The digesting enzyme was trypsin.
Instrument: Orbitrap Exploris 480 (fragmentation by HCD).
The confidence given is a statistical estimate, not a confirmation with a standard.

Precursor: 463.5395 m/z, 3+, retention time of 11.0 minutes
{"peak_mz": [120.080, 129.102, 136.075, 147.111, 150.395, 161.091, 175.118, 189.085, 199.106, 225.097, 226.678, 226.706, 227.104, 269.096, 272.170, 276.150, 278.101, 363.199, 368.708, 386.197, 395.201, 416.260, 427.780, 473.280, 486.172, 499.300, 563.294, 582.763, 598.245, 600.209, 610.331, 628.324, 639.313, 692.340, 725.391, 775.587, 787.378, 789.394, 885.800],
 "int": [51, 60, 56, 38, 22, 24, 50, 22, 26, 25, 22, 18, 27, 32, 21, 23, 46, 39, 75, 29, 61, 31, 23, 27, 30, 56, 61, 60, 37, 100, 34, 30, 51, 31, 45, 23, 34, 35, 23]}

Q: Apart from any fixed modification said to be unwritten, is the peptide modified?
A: Yes, namely oxidation on M3 and oxidation on M8.

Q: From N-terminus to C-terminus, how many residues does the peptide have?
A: Its length is 11 residues.

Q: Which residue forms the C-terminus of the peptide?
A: R, arginine.

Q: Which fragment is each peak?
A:
ion	m/z
b5	600.209
y4	563.294
y6(2+)	395.201
y9(2+)	582.763
y4-CH4SO	499.300
y1	175.118
y6-CH4SO	725.391
y6-CH4SO(2+)	363.199
y6	789.394
y3	416.260
y5	692.340
b4	486.172
y6-H2O(2+)	386.197
b2	225.097

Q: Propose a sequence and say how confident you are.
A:
  HSM(+15.99)NNPEM(+15.99)LQR (very strong, 99%)

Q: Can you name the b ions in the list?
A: b2, b4 and b5.

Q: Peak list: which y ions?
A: y1, y3, y4, y5, y6 and y9.

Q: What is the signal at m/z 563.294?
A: You are looking at y4 at m/z 563.294, which corresponds to the last 4 residues (MLQR), charge 1+.

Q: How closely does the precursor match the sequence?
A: m/z calculated: 463.5397. Resulting error: -0.4 ppm.